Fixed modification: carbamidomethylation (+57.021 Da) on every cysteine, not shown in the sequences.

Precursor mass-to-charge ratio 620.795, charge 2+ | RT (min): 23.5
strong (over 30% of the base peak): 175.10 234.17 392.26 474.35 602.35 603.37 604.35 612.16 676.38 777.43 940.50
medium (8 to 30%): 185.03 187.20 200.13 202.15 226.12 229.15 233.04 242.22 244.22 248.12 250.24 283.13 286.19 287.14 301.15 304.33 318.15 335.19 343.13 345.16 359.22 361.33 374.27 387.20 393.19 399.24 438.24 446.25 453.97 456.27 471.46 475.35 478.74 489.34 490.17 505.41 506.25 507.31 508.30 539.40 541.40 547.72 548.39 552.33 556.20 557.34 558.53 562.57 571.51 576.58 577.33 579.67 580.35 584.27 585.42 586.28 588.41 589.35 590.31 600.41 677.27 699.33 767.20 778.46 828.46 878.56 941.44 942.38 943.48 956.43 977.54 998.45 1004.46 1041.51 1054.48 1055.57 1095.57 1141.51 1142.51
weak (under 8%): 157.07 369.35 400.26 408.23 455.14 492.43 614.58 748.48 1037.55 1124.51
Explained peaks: 175.10 (y1+ +R), 345.16 (y3+ +VA), 474.35 (y4+ +E), 589.35 (y5+ +N[+0.9840]), 676.38 (y6+ +S), 777.43 (y7+ +T), 940.50 (y8+ +Y), 1054.48 (y9+ +N), 1141.51 (y10+ +S), 187.20 (b2+ +VS), 301.15 (b3+ +N), 157.07 (y1-H2O+), 229.15 (y2-NH3+), 456.27 (y4-H2O+), 1037.55 (y9-NH3+), 1124.51 (y10-NH3+), 283.13 (b3-H2O+), 446.25 (b4-H2O+), 612.16 (precursor-H2O++), 475.35 (y4+ M+1), 590.31 (y5+ M+1), 677.27 (y6+ M+1), 778.46 (y7+ M+1), 941.44 (y8+ M+1), 1055.57 (y9+ M+1)
Ranked matches:
- VSNYTSN[+0.9840]EVAR | near certain
Modifications: deamidation on N7
Matched intensity: 31%

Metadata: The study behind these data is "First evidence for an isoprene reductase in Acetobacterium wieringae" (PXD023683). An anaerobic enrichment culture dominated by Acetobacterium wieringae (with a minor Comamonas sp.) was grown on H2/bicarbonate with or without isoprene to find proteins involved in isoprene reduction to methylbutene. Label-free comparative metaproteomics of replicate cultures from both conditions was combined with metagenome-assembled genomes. Sample details: organism: enrichment culture (Acetobacterium wieringae and Comamonas sp.); material: cells; medium: H2/bicarbonate minimal medium; treatment: isoprene; time: 10 days. Enzyme: trypsin. Instrument: Orbitrap Fusion Lumos (fragmentation by HCD). Expect fragment mass errors of up to 0.5 m/z.